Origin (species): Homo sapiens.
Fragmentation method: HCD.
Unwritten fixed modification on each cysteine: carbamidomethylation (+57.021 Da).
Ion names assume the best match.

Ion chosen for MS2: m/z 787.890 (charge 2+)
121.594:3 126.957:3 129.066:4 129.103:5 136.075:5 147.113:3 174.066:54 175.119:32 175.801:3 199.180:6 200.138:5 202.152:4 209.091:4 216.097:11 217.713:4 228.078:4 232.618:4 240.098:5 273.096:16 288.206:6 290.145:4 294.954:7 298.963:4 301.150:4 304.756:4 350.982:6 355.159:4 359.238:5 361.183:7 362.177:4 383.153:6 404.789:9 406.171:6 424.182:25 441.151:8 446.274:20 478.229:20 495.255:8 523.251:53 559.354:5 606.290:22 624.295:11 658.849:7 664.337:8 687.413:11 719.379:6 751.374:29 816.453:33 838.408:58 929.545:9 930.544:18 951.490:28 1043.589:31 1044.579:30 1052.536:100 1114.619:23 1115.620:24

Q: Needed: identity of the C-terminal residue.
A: That is arginine (R).

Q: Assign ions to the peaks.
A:
- y1 +R, 175.119
- y2 +D, 290.145
- y3 +A, 361.183
- y6 +GFV, 664.337
- y7 +S, 751.374
- y8 +S, 838.408
- y9 +L, 951.490
- y10 +T, 1052.536
- b2 +[-17.0265]-QP, 209.091
- b4 +TN, 424.182
- b5 +V, 523.251
- b6 +T, 624.295
- b4-H2O, 406.171
- b6-H2O, 606.290
- b7-H2O, 719.379
- a5, 495.255
- internal TN, 216.097

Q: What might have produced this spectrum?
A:
1) [-17.0265]-QPTNVTLSSGFVADR, very strong, 99%

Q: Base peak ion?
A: That peak, m/z 1052.536, is y10: the last 10 residues (TLSSGFVADR), charge 1+.

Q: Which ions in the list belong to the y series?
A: y1, y2, y3, y6, y7, y8, y9 and y10.